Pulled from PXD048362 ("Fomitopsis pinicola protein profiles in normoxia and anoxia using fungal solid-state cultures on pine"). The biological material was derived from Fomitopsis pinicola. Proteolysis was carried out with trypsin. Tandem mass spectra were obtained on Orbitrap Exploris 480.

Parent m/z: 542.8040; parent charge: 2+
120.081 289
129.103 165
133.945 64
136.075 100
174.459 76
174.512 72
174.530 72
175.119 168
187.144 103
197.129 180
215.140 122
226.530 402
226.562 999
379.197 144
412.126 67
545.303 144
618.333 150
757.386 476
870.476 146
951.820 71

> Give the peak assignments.
175.119 (y1 +R), 545.303 (y4 +LQE), 757.386 (y6 +PD), 379.197 (y6(2+)), 870.476 (y7 +L), 215.140 (b2 +LT), 197.129 (b2-18), 187.144 (a2)

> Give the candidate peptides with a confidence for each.
LTLPDLQER
ID confidence: secure, 99%
Lower-ranked matches: -